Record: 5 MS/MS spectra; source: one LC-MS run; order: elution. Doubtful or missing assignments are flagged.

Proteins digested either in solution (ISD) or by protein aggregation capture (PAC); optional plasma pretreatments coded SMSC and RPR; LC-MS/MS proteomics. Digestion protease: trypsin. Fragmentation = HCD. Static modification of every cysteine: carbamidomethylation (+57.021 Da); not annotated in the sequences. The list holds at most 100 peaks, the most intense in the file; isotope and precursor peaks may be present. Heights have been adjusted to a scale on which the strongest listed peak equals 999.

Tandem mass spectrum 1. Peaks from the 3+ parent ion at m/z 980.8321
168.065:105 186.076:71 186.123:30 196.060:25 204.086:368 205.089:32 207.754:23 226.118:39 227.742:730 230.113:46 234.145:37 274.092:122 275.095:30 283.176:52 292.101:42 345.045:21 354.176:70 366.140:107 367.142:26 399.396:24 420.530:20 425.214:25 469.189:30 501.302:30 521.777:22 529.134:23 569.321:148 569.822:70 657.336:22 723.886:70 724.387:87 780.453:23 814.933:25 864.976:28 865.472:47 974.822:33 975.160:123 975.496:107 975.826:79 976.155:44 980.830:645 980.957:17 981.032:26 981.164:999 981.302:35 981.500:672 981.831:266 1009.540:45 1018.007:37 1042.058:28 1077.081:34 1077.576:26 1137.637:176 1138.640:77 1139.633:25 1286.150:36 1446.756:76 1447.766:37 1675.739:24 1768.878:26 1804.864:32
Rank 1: QELDSSQAPQQPGKPPDPGRPTQPGLSK
Confidence in the match: weak, 60%
Identified fragments:
m/z 234.15: y2
m/z 501.30: y5
m/z 1137.64: y11
m/z 569.32: y11++
m/z 1446.76: y14
m/z 723.89: y14++
m/z 864.98: y17++
m/z 1077.08: y21++
m/z 469.19: b4-NH3
m/z 230.11: a2
m/z 974.82: precursor-H2O+++
m/z 975.16: precursor-NH3+++
m/z 980.83: precursor+++
m/z 283.18: internal-PGK
m/z 354.18: internal-PQQ
m/z 425.21: internal-QAPQ
m/z 569.82: y11++ M+1
m/z 724.39: y14++ M+1
m/z 865.47: y17++ M+1
m/z 975.50: precursor-NH3+++ M+1
m/z 975.83: precursor-NH3+++ M+2
m/z 976.16: precursor-NH3+++ M+3
m/z 981.16: precursor+++ M+1
m/z 981.50: precursor+++ M+2
m/z 981.83: precursor+++ M+3
m/z 1077.58: y21++ M+1
m/z 1138.64: y11 M+1
m/z 1139.63: y11 M+2
m/z 1447.77: y14 M+1

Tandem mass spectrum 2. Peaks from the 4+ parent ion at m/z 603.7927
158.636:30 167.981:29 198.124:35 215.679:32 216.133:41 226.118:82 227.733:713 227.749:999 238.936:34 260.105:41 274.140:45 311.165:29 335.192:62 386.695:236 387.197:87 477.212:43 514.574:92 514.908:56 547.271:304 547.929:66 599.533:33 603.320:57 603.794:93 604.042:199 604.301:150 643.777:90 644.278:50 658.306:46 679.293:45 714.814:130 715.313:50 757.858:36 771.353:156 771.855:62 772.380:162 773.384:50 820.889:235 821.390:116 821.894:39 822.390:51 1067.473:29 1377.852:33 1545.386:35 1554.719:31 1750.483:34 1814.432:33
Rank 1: MQSKPGEDFEHAALVPQPDTSK
Confidence in the match: strong, 90%
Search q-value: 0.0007
Identified fragments:
m/z 335.19: y3
m/z 547.27: y5
m/z 274.14: y5++
m/z 772.38: y7
m/z 386.70: y7++
m/z 260.11: b2
m/z 643.78: b11++
m/z 679.29: b12++
m/z 714.81: b13++
m/z 771.35: b14++
m/z 514.57: b14+++
m/z 820.89: b15++
m/z 216.13: y2-H2O
m/z 658.31: y6-NH3
m/z 599.53: precursor-NH3++++
m/z 603.79: precursor++++
m/z 198.12: internal-PQ-CO
m/z 226.12: internal-PQ
m/z 387.20: y7++ M+1
m/z 514.91: b14+++ M+1
m/z 604.04: precursor++++ M+1
m/z 644.28: b11++ M+1
m/z 715.31: b13++ M+1
m/z 771.86: b14++ M+1
m/z 773.38: y7 M+1
m/z 821.39: b15++ M+1
m/z 821.89: b15++ M+2
m/z 822.39: b15++ M+3

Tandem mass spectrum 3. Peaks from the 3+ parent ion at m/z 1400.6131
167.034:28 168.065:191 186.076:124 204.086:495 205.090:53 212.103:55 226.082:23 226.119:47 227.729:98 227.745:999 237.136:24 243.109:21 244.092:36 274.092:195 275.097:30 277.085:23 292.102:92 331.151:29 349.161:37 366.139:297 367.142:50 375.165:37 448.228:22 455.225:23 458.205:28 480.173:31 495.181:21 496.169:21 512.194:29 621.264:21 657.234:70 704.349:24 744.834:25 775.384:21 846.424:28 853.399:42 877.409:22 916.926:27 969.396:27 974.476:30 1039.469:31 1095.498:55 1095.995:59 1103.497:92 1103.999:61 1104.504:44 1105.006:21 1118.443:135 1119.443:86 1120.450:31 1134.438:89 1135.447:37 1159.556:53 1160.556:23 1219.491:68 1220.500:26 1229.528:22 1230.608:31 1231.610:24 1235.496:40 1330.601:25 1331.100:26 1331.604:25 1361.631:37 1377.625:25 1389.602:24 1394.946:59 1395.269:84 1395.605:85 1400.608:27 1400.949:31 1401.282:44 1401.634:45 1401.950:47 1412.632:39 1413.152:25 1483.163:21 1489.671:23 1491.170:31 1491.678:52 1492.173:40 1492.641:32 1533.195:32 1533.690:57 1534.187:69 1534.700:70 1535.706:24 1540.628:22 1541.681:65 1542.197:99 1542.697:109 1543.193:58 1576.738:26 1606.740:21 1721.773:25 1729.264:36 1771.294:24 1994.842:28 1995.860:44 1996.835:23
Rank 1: NPHVQQAAQNAAM[+15.9949]GAAQGAMNQPQTQYSATPNYTYSNEM
Confidence in the match: moderate, 80%
Alternatives: NPHVQQAAQNAAMGAAQGAM[+15.9949]NQPQTQYSATPNYTYSNEM (very weak, 15%)
Identified fragments for the leading candidate:
m/z 480.17: y4
m/z 1118.44: y9
m/z 1219.49: y10
m/z 1540.63: y13
m/z 1994.84: y17
m/z 212.10: b2
m/z 349.16: b3
m/z 448.23: b4
m/z 704.35: b6
m/z 775.38: b7
m/z 846.42: b8
m/z 974.48: b9
m/z 1159.56: b11
m/z 1230.61: b12
m/z 1377.63: b13
m/z 1576.74: b16
m/z 916.93: b19++
m/z 1039.47: b21++
m/z 1103.50: b22++
m/z 1330.60: b26++
m/z 1491.17: b29++
m/z 1541.68: b30++
m/z 331.15: b3-H2O
m/z 744.83: b15-NH3++
m/z 1533.20: b30-NH3++
m/z 1394.95: precursor-NH3+++
m/z 1400.61: precursor+++
m/z 375.17: internal-PNY
m/z 455.23: internal-QPQT
m/z 1104.00: b22++ M+1
m/z 1104.50: b22++ M+2
m/z 1105.01: b22++ M+3
m/z 1119.44: y9 M+1
m/z 1120.45: y9 M+2
m/z 1160.56: b11 M+1
m/z 1220.50: y10 M+1
m/z 1231.61: b12 M+1
m/z 1331.10: b26++ M+1
m/z 1331.60: b26++ M+2
m/z 1395.27: precursor-NH3+++ M+1
m/z 1395.61: precursor-NH3+++ M+2
m/z 1400.95: precursor+++ M+1
m/z 1401.28: precursor+++ M+2
m/z 1491.68: b29++ M+1
m/z 1492.17: b29++ M+2
m/z 1533.69: b30-NH3++ M+1
m/z 1534.19: b30-NH3++ M+2
m/z 1534.70: b30-NH3++ M+3
m/z 1995.86: y17 M+1

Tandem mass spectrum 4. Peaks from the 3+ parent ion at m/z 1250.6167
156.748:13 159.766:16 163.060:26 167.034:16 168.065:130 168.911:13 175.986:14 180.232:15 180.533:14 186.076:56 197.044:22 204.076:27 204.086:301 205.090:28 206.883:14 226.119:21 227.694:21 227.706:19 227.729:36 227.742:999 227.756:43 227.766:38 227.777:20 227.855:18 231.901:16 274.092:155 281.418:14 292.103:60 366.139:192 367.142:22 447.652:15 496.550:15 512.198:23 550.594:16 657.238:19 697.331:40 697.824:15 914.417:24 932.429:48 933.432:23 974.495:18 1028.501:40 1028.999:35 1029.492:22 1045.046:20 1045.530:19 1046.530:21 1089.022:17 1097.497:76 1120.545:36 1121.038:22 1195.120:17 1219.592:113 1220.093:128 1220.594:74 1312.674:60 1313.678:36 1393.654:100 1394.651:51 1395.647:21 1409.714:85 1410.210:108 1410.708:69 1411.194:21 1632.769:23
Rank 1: ENSGSSSIGIPIAVPTPSPPTAGPAAPGAAPGSQYGTMTR
Confidence in the match: weak, 60%
Identified fragments:
m/z 1097.50: y10
m/z 1393.65: y14
m/z 697.33: y14++
m/z 1632.77: y17
m/z 1028.50: y22++
m/z 1120.55: y24++
m/z 1219.59: y26++
m/z 932.43: b10
m/z 1312.67: b14
m/z 1409.71: b15
m/z 914.42: b10-H2O
m/z 226.12: internal-AGP
m/z 933.43: b10 M+1
m/z 1029.00: y22++ M+1
m/z 1029.49: y22++ M+2
m/z 1121.04: y24++ M+1
m/z 1220.09: y26++ M+1
m/z 1220.59: y26++ M+2
m/z 1313.68: b14 M+1
m/z 1394.65: y14 M+1
m/z 1395.65: y14 M+2
m/z 1410.71: b15 M+1

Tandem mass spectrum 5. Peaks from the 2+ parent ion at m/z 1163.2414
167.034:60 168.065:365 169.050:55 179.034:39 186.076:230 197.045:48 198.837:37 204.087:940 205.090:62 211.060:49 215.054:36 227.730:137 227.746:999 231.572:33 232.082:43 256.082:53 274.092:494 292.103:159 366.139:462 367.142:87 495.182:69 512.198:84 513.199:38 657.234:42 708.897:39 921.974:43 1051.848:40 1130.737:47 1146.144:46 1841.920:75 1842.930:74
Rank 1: no confident match